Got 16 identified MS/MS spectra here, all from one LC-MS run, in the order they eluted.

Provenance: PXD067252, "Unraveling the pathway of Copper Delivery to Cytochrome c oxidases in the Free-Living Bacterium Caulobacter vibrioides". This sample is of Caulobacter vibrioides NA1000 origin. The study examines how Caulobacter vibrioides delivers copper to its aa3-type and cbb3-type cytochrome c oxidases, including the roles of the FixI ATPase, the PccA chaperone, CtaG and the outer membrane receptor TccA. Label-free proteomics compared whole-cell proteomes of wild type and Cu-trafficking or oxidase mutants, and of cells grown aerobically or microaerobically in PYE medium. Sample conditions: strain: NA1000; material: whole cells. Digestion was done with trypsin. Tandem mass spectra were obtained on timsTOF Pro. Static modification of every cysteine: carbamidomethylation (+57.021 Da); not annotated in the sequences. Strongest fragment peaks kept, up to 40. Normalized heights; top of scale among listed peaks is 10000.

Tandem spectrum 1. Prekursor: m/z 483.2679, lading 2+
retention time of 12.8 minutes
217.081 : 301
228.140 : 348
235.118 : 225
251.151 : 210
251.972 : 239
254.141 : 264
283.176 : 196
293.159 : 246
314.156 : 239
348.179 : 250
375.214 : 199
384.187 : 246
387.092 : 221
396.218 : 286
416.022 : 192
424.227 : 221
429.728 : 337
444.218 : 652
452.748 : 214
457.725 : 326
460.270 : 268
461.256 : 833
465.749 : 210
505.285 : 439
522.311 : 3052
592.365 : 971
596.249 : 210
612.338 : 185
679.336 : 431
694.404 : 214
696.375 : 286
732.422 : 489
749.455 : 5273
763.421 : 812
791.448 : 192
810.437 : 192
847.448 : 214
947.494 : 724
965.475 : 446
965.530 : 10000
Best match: TDARPHLR - fairly high, 90%
Labelled peaks: 522.311 -> y4; 749.455 -> y6 +AR; 217.081 -> b2 +TD; 444.218 -> b4 +AR; 396.218 -> b7^2 +PHL; 505.285 -> y4-NH3; 732.422 -> y6-NH3; 847.448 -> y7-NH3; 424.227 -> y7-NH3^2; 965.530 -> p

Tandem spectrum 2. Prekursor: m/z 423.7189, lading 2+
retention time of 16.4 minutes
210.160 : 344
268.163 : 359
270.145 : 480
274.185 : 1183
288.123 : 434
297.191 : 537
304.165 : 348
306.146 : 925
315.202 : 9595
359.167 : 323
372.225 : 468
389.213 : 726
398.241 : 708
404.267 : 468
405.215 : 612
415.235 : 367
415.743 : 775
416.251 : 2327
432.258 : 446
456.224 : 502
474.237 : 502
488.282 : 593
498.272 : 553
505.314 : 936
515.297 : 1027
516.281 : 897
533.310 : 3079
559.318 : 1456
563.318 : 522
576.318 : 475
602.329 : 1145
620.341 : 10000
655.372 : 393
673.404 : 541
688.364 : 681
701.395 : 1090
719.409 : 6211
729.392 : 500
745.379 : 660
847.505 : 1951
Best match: TGEAVDVR - fairly high, 90%
Labelled peaks: 274.185 -> y2 +VR; 389.213 -> y3 +D; 488.282 -> y4 +V; 559.318 -> y5 +A; 688.364 -> y6 +E; 745.379 -> y7 +G; 288.123 -> b3 +TGE
Likely co-fragmented peptide: KVGFTPAK [z=2] - 315.202 -> y3; 416.251 -> y4; 432.258 -> b4; 533.310 -> b5; 563.318 -> y5; 620.341 -> y6; 701.395 -> b7; 719.409 -> y7

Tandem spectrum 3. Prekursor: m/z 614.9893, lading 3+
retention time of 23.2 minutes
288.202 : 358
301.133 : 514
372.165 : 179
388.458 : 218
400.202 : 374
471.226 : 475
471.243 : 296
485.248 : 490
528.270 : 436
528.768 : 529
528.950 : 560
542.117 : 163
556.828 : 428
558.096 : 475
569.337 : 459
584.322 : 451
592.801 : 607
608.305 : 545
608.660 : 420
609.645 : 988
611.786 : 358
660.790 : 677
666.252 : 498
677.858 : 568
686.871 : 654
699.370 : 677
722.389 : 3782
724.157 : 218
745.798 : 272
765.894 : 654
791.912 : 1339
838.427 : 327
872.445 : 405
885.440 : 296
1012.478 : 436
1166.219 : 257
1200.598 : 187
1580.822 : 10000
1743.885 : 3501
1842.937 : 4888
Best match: VYHALGREEQAETALR - fairly high, 90%
Labelled peaks: 288.202 -> y2 +LR; 686.871 -> y12^2; 722.389 -> y13^2 +A; 1580.822 -> y14 +H; 1743.885 -> y15 +Y; 872.445 -> y15^2; 400.202 -> b3 +VYH; 471.243 -> b4 +A; 584.322 -> b5 +L; 528.270 -> b9^2; 592.801 -> y10-H2O^2; 677.858 -> y12-H2O^2; 301.133 -> internal YH; 528.768 -> b9^2 M+1

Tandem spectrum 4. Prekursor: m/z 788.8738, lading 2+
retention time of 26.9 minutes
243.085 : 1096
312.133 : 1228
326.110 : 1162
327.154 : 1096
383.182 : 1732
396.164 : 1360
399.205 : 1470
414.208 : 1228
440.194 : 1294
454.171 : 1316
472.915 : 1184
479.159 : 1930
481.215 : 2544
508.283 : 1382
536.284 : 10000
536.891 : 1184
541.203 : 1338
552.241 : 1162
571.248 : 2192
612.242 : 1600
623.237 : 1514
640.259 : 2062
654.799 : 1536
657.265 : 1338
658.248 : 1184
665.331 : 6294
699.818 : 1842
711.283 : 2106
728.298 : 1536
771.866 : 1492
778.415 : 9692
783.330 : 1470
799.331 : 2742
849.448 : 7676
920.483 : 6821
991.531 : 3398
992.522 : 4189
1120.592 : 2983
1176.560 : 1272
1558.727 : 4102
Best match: DGGGGGGGAAAAIEPTYR - fairly high, 90%
Labelled peaks: 536.284 -> y4; 665.331 -> y5 +E; 778.415 -> y6 +I; 849.448 -> y7 +A; 920.483 -> y8 +A; 991.531 -> y9 +A; 657.265 -> b10; 728.298 -> b11 +A; 799.331 -> b12 +A; 326.110 -> b5-H2O

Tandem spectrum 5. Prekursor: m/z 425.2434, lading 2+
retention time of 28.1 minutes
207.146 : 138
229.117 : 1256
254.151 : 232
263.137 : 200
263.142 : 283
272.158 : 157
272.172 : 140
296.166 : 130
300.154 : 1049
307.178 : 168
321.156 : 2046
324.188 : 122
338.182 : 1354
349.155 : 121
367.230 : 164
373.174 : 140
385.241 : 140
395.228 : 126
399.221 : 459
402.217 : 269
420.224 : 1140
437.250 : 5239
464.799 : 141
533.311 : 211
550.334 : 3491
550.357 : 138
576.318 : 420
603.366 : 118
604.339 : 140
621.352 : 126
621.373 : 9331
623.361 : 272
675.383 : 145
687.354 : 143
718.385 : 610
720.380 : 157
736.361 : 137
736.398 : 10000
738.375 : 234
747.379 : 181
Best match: LDAIVYR - high, 99%
Labelled peaks: 338.182 -> y2 +YR; 437.250 -> y3 +V; 550.334 -> y4 +I; 621.373 -> y5 +A; 736.398 -> y6 +D; 229.117 -> b2 +LD; 300.154 -> b3 +A; 321.156 -> y2-NH3; 420.224 -> y3-NH3; 533.311 -> y4-NH3; 604.339 -> y5-NH3; 718.385 -> y6-H2O; 395.228 -> b4-H2O; 272.158 -> a3; 263.137 -> internal VY; 399.221 -> internal DAIV

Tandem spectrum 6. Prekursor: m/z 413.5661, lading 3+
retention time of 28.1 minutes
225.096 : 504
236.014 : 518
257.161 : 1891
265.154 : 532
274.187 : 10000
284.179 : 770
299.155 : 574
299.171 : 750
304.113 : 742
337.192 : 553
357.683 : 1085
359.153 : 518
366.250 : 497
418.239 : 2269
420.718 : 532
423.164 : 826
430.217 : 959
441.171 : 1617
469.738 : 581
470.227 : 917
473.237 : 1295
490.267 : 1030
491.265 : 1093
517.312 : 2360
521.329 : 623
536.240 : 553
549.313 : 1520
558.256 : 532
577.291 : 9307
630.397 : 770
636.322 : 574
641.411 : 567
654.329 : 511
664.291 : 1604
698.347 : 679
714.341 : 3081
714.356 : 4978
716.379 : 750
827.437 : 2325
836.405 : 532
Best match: LGLQLHSTDVR - high, 99%
Labelled peaks: 274.187 -> y2 +VR; 490.267 -> y4 +TD; 577.291 -> y5 +S; 714.356 -> y6 +H; 357.683 -> y6^2; 827.437 -> y7 +L; 257.161 -> y2-NH3; 473.237 -> y4-NH3; 469.738 -> y8-NH3^2; 299.171 -> internal GLQ; 304.113 -> internal STD; 441.171 -> internal HSTD

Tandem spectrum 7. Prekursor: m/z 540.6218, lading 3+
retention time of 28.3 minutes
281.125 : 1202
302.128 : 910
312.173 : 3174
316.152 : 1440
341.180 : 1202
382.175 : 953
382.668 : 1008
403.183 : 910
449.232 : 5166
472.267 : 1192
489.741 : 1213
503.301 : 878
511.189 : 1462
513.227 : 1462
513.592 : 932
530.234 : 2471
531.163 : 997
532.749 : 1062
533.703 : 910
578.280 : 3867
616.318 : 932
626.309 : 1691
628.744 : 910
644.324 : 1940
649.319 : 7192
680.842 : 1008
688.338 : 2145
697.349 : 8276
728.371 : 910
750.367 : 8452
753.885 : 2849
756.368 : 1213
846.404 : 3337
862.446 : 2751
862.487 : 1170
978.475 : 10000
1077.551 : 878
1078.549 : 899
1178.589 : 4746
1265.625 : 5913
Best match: LLGASTVDLTAEHHR - high, 99%
Labelled peaks: 312.173 -> y2 +HR; 449.232 -> y3 +H; 578.280 -> y4 +E; 649.319 -> y5 +A; 750.367 -> y6 +T; 978.475 -> y8 +DL; 489.741 -> y8^2; 1077.551 -> y9 +V; 1178.589 -> y10 +T; 1265.625 -> y11 +S; 697.349 -> y13^2 +GA; 753.885 -> y14^2 +L; 281.125 -> y4-NH3^2; 316.152 -> y5-H2O^2; 688.338 -> y13-H2O^2; 403.183 -> internal STVD; 1078.549 -> y9 M+1

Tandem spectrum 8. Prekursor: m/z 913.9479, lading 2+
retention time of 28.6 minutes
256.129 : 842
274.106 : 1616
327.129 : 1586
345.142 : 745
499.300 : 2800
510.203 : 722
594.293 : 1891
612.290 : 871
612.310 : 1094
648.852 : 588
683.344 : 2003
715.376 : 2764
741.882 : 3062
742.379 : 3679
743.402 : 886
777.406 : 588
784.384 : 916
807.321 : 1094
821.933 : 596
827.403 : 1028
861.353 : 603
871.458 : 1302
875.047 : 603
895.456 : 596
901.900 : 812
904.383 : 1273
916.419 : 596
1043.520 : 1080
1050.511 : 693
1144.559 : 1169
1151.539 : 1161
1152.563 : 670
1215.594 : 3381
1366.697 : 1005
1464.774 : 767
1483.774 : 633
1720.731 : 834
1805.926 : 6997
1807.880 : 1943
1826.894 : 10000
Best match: GESAPAVATGDGVSEPLNR - fairly high, 90%
Labelled peaks: 499.300 -> y4; 715.376 -> y6 +SE; 871.458 -> y8 +GV; 1043.520 -> y10 +GD; 1144.559 -> y11 +T; 1215.594 -> y12 +A; 741.882 -> y15^2 +PAV; 777.406 -> y16^2 +A; 274.106 -> b3 +GES; 345.142 -> b4 +A; 612.290 -> b7 +PAV; 683.344 -> b8 +A; 784.384 -> b9 +T; 327.129 -> b4-H2O; 594.293 -> b7-H2O; 1826.894 -> p; 256.129 -> internal SAP; 742.379 -> y15^2 M+1

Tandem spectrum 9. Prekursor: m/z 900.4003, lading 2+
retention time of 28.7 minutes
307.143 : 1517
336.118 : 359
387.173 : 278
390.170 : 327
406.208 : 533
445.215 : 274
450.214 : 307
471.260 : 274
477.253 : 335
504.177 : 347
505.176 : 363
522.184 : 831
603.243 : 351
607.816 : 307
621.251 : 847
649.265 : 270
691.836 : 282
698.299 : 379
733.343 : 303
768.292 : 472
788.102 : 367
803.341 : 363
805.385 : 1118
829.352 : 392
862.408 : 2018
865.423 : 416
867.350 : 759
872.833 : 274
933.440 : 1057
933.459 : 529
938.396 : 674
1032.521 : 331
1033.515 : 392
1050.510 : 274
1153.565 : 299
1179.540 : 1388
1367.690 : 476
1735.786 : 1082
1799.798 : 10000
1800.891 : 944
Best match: YGDADVM(ox)VAGGAEAAVCK - high, 99%
Labelled peaks: 307.143 -> y2 +CK; 406.208 -> y3 +V; 477.253 -> y4 +A; 805.385 -> y8; 862.408 -> y9 +G; 933.440 -> y10 +A; 1032.521 -> y11 +V; 1179.540 -> y12 +M(ox); 336.118 -> b3 +YGD; 522.184 -> b5 +AD; 621.251 -> b6 +V; 768.292 -> b7 +M(ox); 867.350 -> b8 +V; 938.396 -> b9 +A; 504.177 -> b5-H2O; 603.243 -> b6-H2O; 1799.798 -> p

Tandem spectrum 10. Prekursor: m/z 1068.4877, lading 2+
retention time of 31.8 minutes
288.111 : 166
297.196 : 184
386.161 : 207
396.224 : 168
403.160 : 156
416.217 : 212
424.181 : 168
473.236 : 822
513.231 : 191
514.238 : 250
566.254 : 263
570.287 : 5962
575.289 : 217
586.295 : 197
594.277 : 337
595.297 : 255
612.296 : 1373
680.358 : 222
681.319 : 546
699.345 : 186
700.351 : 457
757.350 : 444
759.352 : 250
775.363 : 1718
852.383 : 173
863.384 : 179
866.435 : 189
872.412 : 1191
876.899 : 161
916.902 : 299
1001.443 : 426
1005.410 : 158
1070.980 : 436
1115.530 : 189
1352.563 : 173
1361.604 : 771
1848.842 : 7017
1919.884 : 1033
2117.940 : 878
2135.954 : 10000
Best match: DTAPQVYSCLESSQPGPDGK - high, 99%
Labelled peaks: 416.217 -> y4; 473.236 -> y5 +G; 570.287 -> y6 +P; 872.412 -> y9 +SSQ; 1361.604 -> y13; 1848.842 -> y17; 1919.884 -> y18 +A; 513.231 -> b5; 612.296 -> b6 +V; 775.363 -> b7 +Y; 681.319 -> y7-NH3; 757.350 -> b7-H2O; 2135.954 -> p; 396.224 -> internal APQV; 424.181 -> internal PGPDG

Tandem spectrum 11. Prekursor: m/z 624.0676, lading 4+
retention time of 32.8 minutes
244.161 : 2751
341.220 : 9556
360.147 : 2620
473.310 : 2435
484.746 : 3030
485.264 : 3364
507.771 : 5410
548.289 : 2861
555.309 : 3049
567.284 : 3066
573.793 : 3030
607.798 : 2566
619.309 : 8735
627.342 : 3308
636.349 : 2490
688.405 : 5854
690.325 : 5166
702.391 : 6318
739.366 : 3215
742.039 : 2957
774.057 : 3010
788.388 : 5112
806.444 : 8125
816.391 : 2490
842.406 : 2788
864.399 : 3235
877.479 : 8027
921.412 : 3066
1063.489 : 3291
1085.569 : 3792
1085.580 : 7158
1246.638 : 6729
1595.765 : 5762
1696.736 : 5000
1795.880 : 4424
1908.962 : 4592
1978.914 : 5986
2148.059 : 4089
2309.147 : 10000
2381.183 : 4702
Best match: LASGQQLISHGSGGDAHAAFDAALAK - fairly high, 90%
Labelled peaks: 473.310 -> y5; 806.444 -> y8 +AFD; 877.479 -> y9 +A; 507.771 -> y10^2 +H; 1085.569 -> y11 +A; 1595.765 -> y17; 1795.880 -> y19 +IS; 1908.962 -> y20 +L; 2309.147 -> y24; 2148.059 -> y22-NH3

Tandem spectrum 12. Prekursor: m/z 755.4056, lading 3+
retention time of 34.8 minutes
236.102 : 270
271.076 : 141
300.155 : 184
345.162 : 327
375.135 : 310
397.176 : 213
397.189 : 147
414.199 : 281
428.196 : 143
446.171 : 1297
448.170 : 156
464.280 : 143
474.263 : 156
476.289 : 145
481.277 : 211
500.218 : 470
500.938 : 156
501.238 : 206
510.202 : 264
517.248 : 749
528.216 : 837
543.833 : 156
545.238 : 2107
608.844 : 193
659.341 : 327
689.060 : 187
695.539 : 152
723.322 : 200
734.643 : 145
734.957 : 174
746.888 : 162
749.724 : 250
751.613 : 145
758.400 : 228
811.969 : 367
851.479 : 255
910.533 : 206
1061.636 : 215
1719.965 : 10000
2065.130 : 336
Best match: AEMNVPPSAKPGLTIVGAGPETK - fairly high, 90%
Labelled peaks: 474.263 -> y4; 659.341 -> y7 +GAG; 758.400 -> y8 +V; 811.969 -> y17^2; 1719.965 -> y18 +P; 446.171 -> b4; 545.238 -> b5 +V; 851.479 -> y18-H2O^2; 528.216 -> b5-NH3; 517.248 -> a5; 749.724 -> p-NH3^3; 345.162 -> internal MNV; 375.135 -> internal EMN; 481.277 -> internal PPSAK

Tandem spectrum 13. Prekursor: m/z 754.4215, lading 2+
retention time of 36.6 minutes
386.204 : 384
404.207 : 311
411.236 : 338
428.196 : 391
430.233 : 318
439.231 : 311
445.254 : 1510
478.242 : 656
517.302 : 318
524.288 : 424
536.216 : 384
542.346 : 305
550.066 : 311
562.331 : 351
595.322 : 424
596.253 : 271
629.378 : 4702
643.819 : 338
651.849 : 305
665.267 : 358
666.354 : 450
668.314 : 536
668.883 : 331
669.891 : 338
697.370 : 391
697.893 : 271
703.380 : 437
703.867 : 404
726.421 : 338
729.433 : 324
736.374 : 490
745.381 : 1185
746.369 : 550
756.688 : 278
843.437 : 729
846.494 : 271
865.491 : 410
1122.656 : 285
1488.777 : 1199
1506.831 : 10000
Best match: NGLTGVTHVLAAAAGR - fairly high, 90%
Labelled peaks: 445.254 -> y5; 629.378 -> y7 +LA; 865.491 -> y9 +HV; 1122.656 -> y12 +GVT; 668.883 -> y14^2 +LT; 386.204 -> b4; 524.288 -> b6-H2O

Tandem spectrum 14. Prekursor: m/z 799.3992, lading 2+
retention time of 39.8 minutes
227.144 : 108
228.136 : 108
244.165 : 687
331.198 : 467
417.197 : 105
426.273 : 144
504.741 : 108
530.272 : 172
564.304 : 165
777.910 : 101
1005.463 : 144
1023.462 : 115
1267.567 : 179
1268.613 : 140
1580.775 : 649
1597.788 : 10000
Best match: RMEIFQMSMLSPK - fairly high, 90%
Labelled peaks: 244.165 -> y2 +PK; 331.198 -> y3 +S; 417.197 -> b3 +RME; 530.272 -> b4 +I; 1023.462 -> b8; 426.273 -> y4-H2O; 1005.463 -> b8-H2O; 1597.788 -> p

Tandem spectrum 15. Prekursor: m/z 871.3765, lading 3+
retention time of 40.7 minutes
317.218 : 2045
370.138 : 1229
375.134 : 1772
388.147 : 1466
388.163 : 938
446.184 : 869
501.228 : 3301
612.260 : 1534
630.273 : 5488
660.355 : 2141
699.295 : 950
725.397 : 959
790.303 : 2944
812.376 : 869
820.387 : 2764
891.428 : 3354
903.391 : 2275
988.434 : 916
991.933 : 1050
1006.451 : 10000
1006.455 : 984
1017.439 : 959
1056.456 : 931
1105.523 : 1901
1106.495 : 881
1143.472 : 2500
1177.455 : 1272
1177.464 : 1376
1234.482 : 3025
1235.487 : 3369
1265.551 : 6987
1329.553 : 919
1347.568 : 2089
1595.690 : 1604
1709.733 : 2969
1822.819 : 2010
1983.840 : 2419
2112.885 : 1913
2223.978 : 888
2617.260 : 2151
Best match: DGSQLECINCGLCVDACDDILGK - high, 99%
Labelled peaks: 317.218 -> y3 +LGK; 660.355 -> y6 +DDI; 820.387 -> y7 +C; 891.428 -> y8 +A; 1006.451 -> y9 +D; 1105.523 -> y10 +V; 1265.551 -> y11 +C; 1595.690 -> y14 +CGL; 1709.733 -> y15 +N; 1822.819 -> y16 +I; 991.933 -> y17^2 +C; 1056.456 -> y18^2 +E; 388.147 -> b4; 501.228 -> b5 +L; 630.273 -> b6 +E; 790.303 -> b7 +C; 903.391 -> b8 +I; 1017.439 -> b9 +N; 1177.464 -> b10 +C; 1234.482 -> b11 +G; 1347.568 -> b12 +L; 988.434 -> y9-H2O; 370.138 -> b4-H2O; 612.260 -> b6-H2O; 1329.553 -> b12-H2O; 375.134 -> internal CVD; 388.163 -> internal CIN; 1235.487 -> b11 M+1

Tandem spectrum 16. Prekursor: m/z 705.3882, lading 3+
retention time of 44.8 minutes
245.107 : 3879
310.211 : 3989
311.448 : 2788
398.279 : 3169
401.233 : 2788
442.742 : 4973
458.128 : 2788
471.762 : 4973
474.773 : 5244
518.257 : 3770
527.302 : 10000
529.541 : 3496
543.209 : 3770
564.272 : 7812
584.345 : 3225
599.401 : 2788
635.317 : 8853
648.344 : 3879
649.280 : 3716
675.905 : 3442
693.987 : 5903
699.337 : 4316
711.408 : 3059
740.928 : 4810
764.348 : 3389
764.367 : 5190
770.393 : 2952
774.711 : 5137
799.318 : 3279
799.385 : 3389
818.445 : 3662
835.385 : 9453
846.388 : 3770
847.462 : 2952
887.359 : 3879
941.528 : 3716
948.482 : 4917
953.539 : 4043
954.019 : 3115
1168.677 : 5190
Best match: SSGAKPLEIGLLLAEAYPER - fairly high, 90%
Labelled peaks: 564.272 -> y4; 635.317 -> y5 +A; 764.348 -> y6 +E; 835.385 -> y7 +A; 948.482 -> y8 +L; 770.393 -> b8; 527.302 -> b11^2 +IGL; 675.905 -> b14^2 +LLA